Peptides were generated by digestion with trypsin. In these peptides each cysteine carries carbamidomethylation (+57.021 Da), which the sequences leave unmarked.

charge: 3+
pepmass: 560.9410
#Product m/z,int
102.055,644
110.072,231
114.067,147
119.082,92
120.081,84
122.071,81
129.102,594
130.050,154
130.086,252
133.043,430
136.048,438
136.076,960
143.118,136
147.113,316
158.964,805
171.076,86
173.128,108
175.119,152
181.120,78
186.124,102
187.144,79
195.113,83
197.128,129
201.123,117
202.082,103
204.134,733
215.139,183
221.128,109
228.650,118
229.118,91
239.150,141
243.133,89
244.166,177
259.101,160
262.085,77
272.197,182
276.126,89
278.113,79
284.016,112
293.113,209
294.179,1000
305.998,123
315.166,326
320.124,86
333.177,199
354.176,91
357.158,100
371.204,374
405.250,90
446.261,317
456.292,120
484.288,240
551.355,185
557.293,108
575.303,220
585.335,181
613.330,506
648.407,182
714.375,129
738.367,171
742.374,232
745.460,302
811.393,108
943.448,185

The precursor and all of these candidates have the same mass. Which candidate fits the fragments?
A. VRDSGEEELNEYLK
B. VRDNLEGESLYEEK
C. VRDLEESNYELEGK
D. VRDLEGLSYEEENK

Option C. Ion types: b and y; matched: 2 for A, 2 for B, 11 for C and 4 for D.

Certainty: near certain
Peak identities: y1 +K (147.113); y2 +G (204.134); y3 +E (333.177); y4 +L (446.261); y5 +E (575.303); y6 +Y (738.367); b3 +VRD (371.204); b4 +L (484.288); b5 +E (613.330); b6 +E (742.374); b8 +SN (943.448); y1-H2O (129.102); y1-NH3 (130.086); y2-H2O (186.124); y3-H2O (315.166); y5-H2O (557.293); b2-NH3 (239.150); b2-NH3++ (120.081); b3-NH3 (354.176); b7-H2O (811.393); a4 (456.292); a5 (585.335); a6 (714.375); imm(E) (102.055); imm(Y) (136.076)